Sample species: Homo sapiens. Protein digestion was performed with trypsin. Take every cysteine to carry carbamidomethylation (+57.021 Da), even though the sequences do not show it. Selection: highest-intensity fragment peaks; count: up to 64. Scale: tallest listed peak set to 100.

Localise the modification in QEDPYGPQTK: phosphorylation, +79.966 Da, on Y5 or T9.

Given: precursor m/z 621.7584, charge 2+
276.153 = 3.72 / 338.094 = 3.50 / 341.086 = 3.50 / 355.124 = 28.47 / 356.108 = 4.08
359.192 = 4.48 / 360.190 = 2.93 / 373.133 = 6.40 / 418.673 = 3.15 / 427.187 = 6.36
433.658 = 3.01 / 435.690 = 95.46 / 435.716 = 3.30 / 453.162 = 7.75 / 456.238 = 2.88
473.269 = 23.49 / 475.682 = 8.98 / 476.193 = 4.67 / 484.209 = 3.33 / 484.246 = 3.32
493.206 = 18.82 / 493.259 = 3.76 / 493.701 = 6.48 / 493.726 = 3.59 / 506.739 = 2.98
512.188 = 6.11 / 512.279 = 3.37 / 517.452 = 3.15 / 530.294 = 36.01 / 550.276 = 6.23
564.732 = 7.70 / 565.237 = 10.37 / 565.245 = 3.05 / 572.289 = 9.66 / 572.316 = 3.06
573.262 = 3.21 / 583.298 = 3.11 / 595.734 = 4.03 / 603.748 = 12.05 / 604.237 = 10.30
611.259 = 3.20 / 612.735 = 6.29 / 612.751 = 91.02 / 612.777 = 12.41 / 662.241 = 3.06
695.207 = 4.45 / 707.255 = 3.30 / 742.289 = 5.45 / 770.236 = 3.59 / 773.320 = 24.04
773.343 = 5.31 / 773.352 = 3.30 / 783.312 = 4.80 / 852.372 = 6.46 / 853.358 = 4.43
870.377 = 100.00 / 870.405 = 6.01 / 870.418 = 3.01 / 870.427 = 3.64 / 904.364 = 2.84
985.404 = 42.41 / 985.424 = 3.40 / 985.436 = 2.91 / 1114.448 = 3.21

The evidence from y4 at 473.269, y5 at 530.294 and b6 at 770.236 fits Y5 and not T9. The peptide is QEDPY[Phospho]GPQTK; the site is Y5.

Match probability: 0.99
Fragment matches: 473.269 is y4; 530.294 is y5; 773.320 is y6; 870.377 is y7; 435.690 is y7++; 985.404 is y8; 493.206 is y8++; 1114.448 is y9; 373.133 is b3; 770.236 is b6; 359.192 is y3-NH3; 456.238 is y4-NH3; 512.279 is y5-H2O; 852.372 is y7-H2O; 853.358 is y7-NH3; 355.124 is b3-H2O; 356.108 is b3-NH3; 453.162 is b4-NH3; 695.207 is b5-H2O; 612.751 is precursor-H2O++; 341.086 is internal-PY[Phospho]